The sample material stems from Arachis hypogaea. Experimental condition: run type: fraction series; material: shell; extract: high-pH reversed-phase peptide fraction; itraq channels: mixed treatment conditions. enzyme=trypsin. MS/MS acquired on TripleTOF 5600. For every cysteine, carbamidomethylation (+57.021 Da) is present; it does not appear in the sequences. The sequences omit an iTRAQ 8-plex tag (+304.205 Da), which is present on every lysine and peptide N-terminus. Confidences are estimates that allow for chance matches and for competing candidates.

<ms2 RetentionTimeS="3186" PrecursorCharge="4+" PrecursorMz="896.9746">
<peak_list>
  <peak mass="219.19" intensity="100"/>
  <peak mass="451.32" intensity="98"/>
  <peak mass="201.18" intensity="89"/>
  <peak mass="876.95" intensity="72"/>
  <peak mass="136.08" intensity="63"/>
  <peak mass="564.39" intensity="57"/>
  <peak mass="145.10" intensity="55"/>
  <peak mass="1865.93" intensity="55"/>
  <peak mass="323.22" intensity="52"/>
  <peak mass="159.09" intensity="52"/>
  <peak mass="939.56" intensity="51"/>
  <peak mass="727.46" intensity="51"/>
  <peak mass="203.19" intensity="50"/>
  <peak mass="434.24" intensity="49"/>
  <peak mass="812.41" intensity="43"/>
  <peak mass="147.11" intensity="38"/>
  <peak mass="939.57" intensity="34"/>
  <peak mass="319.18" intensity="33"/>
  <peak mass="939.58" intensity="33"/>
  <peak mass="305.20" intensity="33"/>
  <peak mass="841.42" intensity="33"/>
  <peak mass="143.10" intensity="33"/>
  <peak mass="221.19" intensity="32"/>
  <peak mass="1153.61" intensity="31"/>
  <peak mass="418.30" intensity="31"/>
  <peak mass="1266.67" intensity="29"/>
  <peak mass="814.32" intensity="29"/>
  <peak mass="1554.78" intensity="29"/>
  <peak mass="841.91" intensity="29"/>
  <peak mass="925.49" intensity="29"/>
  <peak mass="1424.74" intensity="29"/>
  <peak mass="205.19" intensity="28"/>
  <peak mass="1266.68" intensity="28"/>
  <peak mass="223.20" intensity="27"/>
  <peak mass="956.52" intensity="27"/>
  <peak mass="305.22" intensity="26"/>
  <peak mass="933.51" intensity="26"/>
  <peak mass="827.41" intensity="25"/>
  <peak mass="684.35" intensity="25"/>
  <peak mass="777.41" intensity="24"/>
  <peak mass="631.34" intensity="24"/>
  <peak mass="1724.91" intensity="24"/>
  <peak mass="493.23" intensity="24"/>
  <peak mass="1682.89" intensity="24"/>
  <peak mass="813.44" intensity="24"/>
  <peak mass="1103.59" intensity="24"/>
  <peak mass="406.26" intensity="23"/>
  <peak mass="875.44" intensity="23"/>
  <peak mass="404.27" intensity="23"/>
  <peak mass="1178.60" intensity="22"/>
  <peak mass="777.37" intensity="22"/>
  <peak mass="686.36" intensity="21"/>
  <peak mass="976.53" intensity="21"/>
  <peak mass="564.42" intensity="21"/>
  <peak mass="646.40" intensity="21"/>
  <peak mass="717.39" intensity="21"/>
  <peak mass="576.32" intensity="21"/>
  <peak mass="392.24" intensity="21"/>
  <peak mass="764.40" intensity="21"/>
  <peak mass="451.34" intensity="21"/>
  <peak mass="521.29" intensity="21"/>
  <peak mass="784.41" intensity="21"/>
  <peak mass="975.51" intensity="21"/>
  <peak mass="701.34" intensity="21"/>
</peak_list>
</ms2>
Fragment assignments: 451.32 (y1 +K), 564.39 (y2 +L), 727.46 (y3 +Y), 956.52 (y5 +ND), 1103.59 (y6 +F), 392.24 (b1 +S), 939.57 (b3 +KD), 576.32 (b5++ +PN[Deamidated]), 1266.68 (b6 +D), 1424.74 (b8 +GT), 777.41 (b9++ +E), 841.42 (b10++ +Q), 876.95 (b11++ +A), 1865.93 (b12 +L), 136.08 (imm(Y))
Best hit: SKDPN[Deamidated]DGTEQALLSELSSFNDYLK - probable
Modifications: deamidation on N5; Molecular formula: C136[13C]21H250N37[15N]3O54; Calculated monoisotopic mass: 3583.8662 Da; Error: +0.9 ppm; Intensity explained: 29%; Backbone bonds with an ion: 14 of 23; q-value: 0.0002; Order not shown by the fragments: K2-D3, P4-N5, G7-T8, L13-S18, N20-D21